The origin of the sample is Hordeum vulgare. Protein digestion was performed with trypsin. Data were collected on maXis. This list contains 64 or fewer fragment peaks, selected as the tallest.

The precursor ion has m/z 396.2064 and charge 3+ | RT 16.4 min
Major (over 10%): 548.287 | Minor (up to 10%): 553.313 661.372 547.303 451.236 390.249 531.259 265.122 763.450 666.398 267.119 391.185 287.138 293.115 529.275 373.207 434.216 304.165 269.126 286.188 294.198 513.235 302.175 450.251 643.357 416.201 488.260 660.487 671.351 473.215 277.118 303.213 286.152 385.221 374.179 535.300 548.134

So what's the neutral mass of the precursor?
Neutral mass = 3 × (m/z − 1.00728) = 1185.597 Da.

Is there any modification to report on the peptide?
Nope.

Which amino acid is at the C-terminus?
Arginine (R)

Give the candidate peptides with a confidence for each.
MYEPLYSKR
Confidence in the match: high, 99%

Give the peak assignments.
267.119 = a2 | 286.188 = y2-NH3 | 303.213 = y2 | 390.249 = y3 | 535.300 = y4-H2O | 553.313 = y4 | 666.398 = y5 | 763.450 = y6

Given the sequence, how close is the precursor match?
Theory gives m/z 396.2024; the error is then +10.2 ppm.

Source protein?
Predicted protein (LOC123448266, F2DVK7), residues 92 to 100.